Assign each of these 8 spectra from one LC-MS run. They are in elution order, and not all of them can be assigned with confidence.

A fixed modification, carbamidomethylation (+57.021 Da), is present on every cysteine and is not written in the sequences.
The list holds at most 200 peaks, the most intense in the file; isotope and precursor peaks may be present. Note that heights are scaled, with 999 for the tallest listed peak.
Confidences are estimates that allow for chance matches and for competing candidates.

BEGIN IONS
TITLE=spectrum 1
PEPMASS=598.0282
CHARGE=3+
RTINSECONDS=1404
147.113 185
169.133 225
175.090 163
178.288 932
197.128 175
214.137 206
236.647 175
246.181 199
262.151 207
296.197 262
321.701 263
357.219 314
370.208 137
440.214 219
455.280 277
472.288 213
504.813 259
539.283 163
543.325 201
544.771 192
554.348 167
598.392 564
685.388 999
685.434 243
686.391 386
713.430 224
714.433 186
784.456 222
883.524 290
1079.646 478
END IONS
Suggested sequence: AGIGINAGRIRALGSPIR, toss-up
Fragment assignments: y4 = 472.288 | y4 2+ = 236.647 | y6 2+ = 321.701 | y7 = 713.430 | y7 2+ = 357.219 | b11 = 1079.646 | y7 iso1 = 714.433

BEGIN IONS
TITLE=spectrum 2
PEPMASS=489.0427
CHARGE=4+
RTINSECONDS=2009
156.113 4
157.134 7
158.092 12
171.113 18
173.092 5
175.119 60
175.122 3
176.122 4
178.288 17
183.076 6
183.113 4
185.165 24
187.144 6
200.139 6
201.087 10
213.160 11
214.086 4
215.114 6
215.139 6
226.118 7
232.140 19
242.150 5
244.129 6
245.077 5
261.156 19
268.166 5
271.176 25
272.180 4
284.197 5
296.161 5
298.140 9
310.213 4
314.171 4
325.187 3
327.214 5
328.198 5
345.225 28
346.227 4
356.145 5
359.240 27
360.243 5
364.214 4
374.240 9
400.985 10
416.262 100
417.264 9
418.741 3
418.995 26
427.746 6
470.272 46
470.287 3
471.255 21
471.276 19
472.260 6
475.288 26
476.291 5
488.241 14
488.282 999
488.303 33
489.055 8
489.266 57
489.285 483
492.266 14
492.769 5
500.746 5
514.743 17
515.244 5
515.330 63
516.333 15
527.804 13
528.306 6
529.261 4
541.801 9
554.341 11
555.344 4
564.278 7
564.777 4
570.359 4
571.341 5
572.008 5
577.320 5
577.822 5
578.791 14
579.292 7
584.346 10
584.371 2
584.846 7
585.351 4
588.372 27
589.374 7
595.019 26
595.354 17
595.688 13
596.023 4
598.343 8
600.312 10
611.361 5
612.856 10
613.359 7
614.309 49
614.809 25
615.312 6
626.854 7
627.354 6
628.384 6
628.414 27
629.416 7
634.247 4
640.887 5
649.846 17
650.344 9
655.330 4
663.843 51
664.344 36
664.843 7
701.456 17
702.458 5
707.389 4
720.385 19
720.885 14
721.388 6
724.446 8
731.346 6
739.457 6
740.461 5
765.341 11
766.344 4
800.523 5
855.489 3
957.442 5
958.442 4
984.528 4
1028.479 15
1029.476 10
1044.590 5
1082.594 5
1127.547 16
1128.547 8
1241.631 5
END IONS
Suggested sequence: GLAVRVQGKDEVILTLNK, near certain
Fragment assignments: y2 = 261.156 | y3 = 374.240 | y4 = 475.288 | y5 = 588.372 | y6 = 701.456 | y7 = 800.523 | y9 = 1044.590 | y15 3+ = 571.341 | y16 3+ = 595.019 | b2 = 171.113 | b3 = 242.150 | b7 = 724.446 | b11 2+ = 577.320 | b12 2+ = 626.854 | y2-NH3 = 244.129 | y5-H2O = 570.359 | y4 iso1 = 476.291 | b11 2+ iso1 = 577.822 | y5 iso1 = 589.374 | y16 3+ iso1 = 595.354 | y16 3+ iso2 = 595.688 | y16 3+ iso3 = 596.023 | b12 2+ iso1 = 627.354 | y6 iso1 = 702.458

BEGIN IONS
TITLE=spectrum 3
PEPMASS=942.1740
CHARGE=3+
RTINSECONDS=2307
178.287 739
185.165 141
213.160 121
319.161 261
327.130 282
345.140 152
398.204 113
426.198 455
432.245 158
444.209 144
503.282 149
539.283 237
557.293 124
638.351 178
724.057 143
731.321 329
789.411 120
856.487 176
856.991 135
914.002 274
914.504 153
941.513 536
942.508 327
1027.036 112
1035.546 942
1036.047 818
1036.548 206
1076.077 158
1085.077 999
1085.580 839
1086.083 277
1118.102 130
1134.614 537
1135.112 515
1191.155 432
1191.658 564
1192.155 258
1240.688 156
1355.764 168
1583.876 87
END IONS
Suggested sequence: GDATVLVVGADDKVETRPIVASQAIGDK, very likely
Fragment assignments: y3 = 319.161 | y4 = 432.245 | y5 = 503.282 | y8 = 789.411 | y13 = 1355.764 | y15 = 1583.876 | y16 2+ = 856.487 | y17 2+ = 914.002 | y20 2+ = 1035.546 | y21 2+ = 1085.077 | y22 2+ = 1134.614 | y23 2+ = 1191.155 | y24 2+ = 1240.688 | b4 = 345.140 | b5 = 444.209 | b6 = 557.293 | y20-NH3 2+ = 1027.036 | y21-H2O 2+ = 1076.077 | b4-H2O = 327.130 | b5-H2O = 426.198 | b6-H2O = 539.283 | b7-H2O = 638.351 | internal VL-CO = 185.165 | internal VL = 213.160 | y16 2+ iso1 = 856.991 | y17 2+ iso1 = 914.504 | y20 2+ iso1 = 1036.047 | y20 2+ iso2 = 1036.548 | y21 2+ iso1 = 1085.580 | y21 2+ iso2 = 1086.083 | y22 2+ iso1 = 1135.112 | y23 2+ iso1 = 1191.658 | y23 2+ iso2 = 1192.155

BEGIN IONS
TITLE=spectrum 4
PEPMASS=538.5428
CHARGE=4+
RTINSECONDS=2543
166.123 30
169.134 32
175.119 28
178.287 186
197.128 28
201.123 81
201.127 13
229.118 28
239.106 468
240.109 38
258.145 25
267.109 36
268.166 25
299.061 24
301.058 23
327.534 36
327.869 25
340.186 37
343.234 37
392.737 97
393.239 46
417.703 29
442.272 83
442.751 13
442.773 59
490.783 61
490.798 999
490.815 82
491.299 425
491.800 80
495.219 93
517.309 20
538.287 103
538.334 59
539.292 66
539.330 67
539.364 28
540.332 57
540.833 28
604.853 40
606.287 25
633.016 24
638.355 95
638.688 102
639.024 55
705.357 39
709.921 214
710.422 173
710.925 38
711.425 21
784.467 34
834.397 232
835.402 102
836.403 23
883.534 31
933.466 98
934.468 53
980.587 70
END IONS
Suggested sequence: (+42.01)-M(+15.99)NLLIDNWIPVRPRNGGK, toss-up
Fragment assignments: y7 = 784.467 | y7 2+ = 392.737 | y8 = 883.534 | y8 2+ = 442.272 | y9 = 980.587 | y9 2+ = 490.798 | y9 3+ = 327.534 | y9 3+ iso1 = 327.869 | y7 2+ iso1 = 393.239 | y8 2+ iso1 = 442.773 | y9 2+ iso1 = 491.299 | y9 2+ iso2 = 491.800

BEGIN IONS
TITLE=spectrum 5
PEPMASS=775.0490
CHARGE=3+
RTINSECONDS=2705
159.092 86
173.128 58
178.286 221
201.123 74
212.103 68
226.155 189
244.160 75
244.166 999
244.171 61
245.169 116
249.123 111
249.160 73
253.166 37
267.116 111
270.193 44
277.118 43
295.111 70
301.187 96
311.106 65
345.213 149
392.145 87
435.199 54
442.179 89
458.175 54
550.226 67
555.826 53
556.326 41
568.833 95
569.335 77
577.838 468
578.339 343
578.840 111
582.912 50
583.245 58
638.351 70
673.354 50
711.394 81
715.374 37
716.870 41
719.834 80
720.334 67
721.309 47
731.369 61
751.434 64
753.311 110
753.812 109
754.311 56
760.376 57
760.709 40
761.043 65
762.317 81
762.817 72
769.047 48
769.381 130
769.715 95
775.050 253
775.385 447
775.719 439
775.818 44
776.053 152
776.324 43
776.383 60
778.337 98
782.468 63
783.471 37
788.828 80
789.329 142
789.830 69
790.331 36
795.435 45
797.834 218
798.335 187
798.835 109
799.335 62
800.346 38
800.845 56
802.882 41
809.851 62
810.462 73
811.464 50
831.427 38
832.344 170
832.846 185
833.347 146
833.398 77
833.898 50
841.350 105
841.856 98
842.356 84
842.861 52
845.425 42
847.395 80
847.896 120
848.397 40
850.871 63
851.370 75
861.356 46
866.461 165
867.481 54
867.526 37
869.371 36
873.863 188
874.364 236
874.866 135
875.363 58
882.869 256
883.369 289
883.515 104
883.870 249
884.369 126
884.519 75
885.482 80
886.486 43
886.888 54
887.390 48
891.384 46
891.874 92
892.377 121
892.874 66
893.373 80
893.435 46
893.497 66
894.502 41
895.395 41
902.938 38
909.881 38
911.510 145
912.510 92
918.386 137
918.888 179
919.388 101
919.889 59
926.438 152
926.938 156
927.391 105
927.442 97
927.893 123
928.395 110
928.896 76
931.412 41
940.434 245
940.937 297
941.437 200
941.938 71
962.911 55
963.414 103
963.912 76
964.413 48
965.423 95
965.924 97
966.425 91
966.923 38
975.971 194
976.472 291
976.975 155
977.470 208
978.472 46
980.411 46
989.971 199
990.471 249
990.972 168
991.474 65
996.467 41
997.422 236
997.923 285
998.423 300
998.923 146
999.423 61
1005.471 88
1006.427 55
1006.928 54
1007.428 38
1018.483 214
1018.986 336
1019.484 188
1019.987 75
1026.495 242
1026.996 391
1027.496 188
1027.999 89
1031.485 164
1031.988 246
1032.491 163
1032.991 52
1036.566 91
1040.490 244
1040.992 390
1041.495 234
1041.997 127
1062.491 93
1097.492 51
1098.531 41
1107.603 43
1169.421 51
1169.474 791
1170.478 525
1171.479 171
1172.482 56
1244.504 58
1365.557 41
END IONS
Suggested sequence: FEDLDDRYDLRPSAWVTPK, very likely
Fragment assignments: y2 = 244.166 | y3 = 345.213 | y8 = 885.482 | y10 2+ = 577.838 | b2 = 277.118 | b3 = 392.145 | b7 = 891.384 | b9 = 1169.474 | b11 2+ = 719.834 | b14 2+ = 847.395 | b15 2+ = 940.434 | b16 2+ = 989.971 | b17 2+ = 1040.490 | y2-H2O = 226.155 | y8-H2O = 867.481 | y10-H2O 2+ = 568.833 | b7-NH3 = 874.364 | b17-H2O 2+ = 1031.485 | b17-NH3 2+ = 1031.988 | a2 = 249.123 | p-H2O 3+ = 769.047 | p-NH3 3+ = 769.381 | p 3+ = 775.050 | internal DRY = 435.199 | internal DDRY = 550.226 | Imm-W = 159.092 | y2 iso1 = 245.169 | y10-H2O 2+ iso1 = 569.335 | y10 2+ iso1 = 578.339 | y10 2+ iso2 = 578.840 | b11 2+ iso1 = 720.334 | p-NH3 3+ iso1 = 769.715 | p 3+ iso1 = 775.385 | p 3+ iso2 = 775.719 | p 3+ iso3 = 776.053 | b14 2+ iso1 = 847.896 | b14 2+ iso2 = 848.397 | b7-NH3 iso1 = 875.363 | y8 iso1 = 886.486 | b15 2+ iso1 = 940.937 | b15 2+ iso2 = 941.437 | b15 2+ iso3 = 941.938 | b16 2+ iso1 = 990.471 | b16 2+ iso2 = 990.972 | b16 2+ iso3 = 991.474 | b17-NH3 2+ iso1 = 1032.491 | b17-NH3 2+ iso2 = 1032.991 | b17 2+ iso1 = 1040.992 | b17 2+ iso2 = 1041.495 | b17 2+ iso3 = 1041.997 | b9 iso1 = 1170.478 | b9 iso2 = 1171.479 | b9 iso3 = 1172.482

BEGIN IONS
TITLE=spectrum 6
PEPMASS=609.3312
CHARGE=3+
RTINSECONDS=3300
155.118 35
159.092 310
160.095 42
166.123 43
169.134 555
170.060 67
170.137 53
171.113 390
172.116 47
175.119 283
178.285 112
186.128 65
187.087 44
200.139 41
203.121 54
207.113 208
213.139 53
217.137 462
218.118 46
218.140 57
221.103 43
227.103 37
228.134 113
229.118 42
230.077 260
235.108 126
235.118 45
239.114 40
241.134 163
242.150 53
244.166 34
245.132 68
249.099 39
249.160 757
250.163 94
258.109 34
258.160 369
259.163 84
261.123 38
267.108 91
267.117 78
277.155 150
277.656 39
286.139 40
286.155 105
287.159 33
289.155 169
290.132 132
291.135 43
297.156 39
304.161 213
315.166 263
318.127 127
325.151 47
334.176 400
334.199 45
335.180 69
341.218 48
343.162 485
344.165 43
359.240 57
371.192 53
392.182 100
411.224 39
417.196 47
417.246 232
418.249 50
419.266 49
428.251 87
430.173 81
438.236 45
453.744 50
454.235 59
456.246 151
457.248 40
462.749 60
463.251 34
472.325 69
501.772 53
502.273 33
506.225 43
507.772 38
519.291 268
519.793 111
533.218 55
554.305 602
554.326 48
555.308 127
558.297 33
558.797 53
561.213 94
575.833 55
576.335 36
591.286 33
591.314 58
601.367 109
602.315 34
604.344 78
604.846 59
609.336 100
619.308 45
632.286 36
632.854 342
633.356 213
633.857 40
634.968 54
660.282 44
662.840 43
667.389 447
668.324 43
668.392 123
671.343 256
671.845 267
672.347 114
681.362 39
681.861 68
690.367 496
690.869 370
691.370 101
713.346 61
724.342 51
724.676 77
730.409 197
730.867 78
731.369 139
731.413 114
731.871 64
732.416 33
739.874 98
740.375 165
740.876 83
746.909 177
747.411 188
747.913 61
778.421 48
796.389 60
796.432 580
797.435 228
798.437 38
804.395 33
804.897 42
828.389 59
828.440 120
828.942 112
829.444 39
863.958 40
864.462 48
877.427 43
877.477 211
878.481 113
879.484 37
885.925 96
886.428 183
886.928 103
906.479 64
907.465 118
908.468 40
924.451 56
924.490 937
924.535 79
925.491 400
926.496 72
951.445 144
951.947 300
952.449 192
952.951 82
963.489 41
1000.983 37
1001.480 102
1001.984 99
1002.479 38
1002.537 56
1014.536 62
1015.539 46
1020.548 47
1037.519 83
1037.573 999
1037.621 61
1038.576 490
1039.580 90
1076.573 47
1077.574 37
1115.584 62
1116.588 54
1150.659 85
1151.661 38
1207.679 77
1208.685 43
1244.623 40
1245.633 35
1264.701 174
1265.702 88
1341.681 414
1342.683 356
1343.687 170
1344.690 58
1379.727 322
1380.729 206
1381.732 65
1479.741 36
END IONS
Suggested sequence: VAYIDGGILQEIHIER, near certain
Fragment assignments: y1 = 175.119 | y2 = 304.161 | y3 = 417.246 | y4 = 554.305 | y5 = 667.389 | y5 2+ = 334.199 | y6 = 796.432 | y7 = 924.490 | y7 2+ = 462.749 | y8 = 1037.573 | y8 2+ = 519.291 | y9 = 1150.659 | y9 2+ = 575.833 | y10 = 1207.679 | y10 2+ = 604.344 | y11 = 1264.701 | y11 2+ = 632.854 | y12 = 1379.727 | y12 2+ = 690.367 | y13 2+ = 746.909 | y14 2+ = 828.440 | y15 2+ = 863.958 | b2 = 171.113 | b3 = 334.176 | b6 = 619.308 | y6-H2O = 778.421 | y7-H2O = 906.479 | y7-NH3 = 907.465 | y7-H2O 2+ = 453.744 | y7-NH3 2+ = 454.235 | y8-NH3 = 1020.548 | y12-H2O 2+ = 681.362 | a6 = 591.314 | p 3+ = 609.336 | internal AY-CO = 207.113 | internal GGI = 228.134 | internal ID = 229.118 | internal DGG = 230.077 | internal AY = 235.108 | internal LQ = 242.150 | internal YI-CO = 249.160 | internal QE = 258.109 | internal YI = 277.155 | internal IDG = 286.139 | internal GGIL = 341.218 | internal IDGG = 343.162 | internal LQE = 371.192 | internal YID = 392.182 | b2 iso1 = 172.116 | internal YI-CO iso1 = 250.163 | b3 iso1 = 335.180 | internal IDGG iso1 = 344.165 | y3 iso1 = 418.249 | y7 2+ iso1 = 463.251 | y8 2+ iso1 = 519.793 | y4 iso1 = 555.308 | y9 2+ iso1 = 576.335 | y10 2+ iso1 = 604.846 | y11 2+ iso1 = 633.356 | y11 2+ iso2 = 633.857 | y5 iso1 = 668.392 | y12 2+ iso1 = 690.869 | y12 2+ iso2 = 691.370 | y13 2+ iso1 = 747.411 | y13 2+ iso2 = 747.913 | y6 iso1 = 797.435 | y6 iso2 = 798.437 | y14 2+ iso1 = 828.942 | y14 2+ iso2 = 829.444 | y15 2+ iso1 = 864.462 | y7-NH3 iso1 = 908.468 | y7 iso1 = 925.491 | y7 iso2 = 926.496 | y8 iso1 = 1038.576 | y8 iso2 = 1039.580 | y9 iso1 = 1151.661 | y10 iso1 = 1208.685 | y11 iso1 = 1265.702 | y12 iso1 = 1380.729 | y12 iso2 = 1381.732

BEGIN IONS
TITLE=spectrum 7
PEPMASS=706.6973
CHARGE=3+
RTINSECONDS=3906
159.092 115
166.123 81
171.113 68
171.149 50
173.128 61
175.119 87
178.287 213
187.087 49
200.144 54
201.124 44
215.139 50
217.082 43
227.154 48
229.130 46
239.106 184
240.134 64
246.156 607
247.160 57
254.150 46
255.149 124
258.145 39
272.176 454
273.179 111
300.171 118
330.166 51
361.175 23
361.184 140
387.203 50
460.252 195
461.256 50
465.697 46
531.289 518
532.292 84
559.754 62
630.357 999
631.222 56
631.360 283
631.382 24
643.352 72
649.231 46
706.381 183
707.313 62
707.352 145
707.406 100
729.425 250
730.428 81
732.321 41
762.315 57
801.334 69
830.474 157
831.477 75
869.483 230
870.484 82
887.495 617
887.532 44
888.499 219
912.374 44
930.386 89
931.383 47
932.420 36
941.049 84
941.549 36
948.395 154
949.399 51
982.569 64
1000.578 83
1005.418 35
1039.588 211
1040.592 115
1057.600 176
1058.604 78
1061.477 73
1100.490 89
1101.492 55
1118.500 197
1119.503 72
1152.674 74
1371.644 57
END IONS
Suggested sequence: WISDTESELGLGTVVAVDAR, near certain
Fragment assignments: y1 = 175.119 | y2 = 246.156 | y3 = 361.184 | y4 = 460.252 | y5 = 531.289 | y6 = 630.357 | y7 = 729.425 | y8 = 830.474 | y9 = 887.495 | y10 = 1000.578 | y11 = 1057.600 | b2 = 300.171 | b3 = 387.203 | b6 = 732.321 | b8 = 948.395 | b9 = 1061.477 | b10 = 1118.500 | y2-NH3 = 229.130 | y9-H2O = 869.483 | y10-H2O = 982.569 | y11-H2O = 1039.588 | y12-H2O = 1152.674 | b7-H2O = 801.334 | b8-H2O = 930.386 | b10-H2O = 1100.490 | b13-H2O = 1371.644 | a2 = 272.176 | internal LG = 171.113 | internal IS-CO = 173.128 | internal IS = 201.124 | internal DT = 217.082 | internal GTV-H2O = 240.134 | internal GTV = 258.145 | internal SEL = 330.166 | Imm-W = 159.092 | y2 iso1 = 247.160 | a2 iso1 = 273.179 | y4 iso1 = 461.256 | y5 iso1 = 532.292 | y6 iso1 = 631.360 | y7 iso1 = 730.428 | y8 iso1 = 831.477 | y9-H2O iso1 = 870.484 | y9 iso1 = 888.499 | b8-H2O iso1 = 931.383 | b8 iso1 = 949.399 | y11-H2O iso1 = 1040.592 | y11 iso1 = 1058.604 | b10-H2O iso1 = 1101.492 | b10 iso1 = 1119.503

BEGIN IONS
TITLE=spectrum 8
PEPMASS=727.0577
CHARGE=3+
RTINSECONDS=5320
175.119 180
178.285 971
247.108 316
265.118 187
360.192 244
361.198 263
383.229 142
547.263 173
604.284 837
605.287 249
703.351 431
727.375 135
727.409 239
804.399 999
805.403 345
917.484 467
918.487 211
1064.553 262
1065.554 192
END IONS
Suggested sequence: YTLPLTAINQFLTVGGEWR, near certain
Fragment assignments: y1 = 175.119 | y2 = 361.198 | y4 = 547.263 | y5 = 604.284 | y6 = 703.351 | y7 = 804.399 | y8 = 917.484 | y9 = 1064.553 | b2 = 265.118 | b2-H2O = 247.108 | b3-H2O = 360.192 | internal PLTA = 383.229 | y5 iso1 = 605.287 | y7 iso1 = 805.403 | y8 iso1 = 918.487 | y9 iso1 = 1065.554

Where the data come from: The sample comes from Escherichia coli. The study develops and validates false-discovery-rate estimation for protein-protein interactions identified by crosslinking mass spectrometry in E. coli. In this dataset, complexes affinity-purified from E. coli K12 strains with endogenously SPA-tagged RpoB, NusG or YacL were crosslinked with the photoactivatable crosslinker sulfo-SDA. Crosslinked peptides were separated by size exclusion and acquired per fraction in duplicate injections to map the binding site of YacL on RNA polymerase. Recorded for this sample: run type: fraction series; strain: K12; material: affinity pull-down eluate from cell lysate; genotype: SPA-tagged yacL; treatment: anti-FLAG pull-down, bait YacL; extract: sulfo-SDA crosslinked tryptic peptides, peptide size exclusion fraction; fraction: SEC fraction 08. enzyme=trypsin. Instrument used: Orbitrap Fusion Lumos.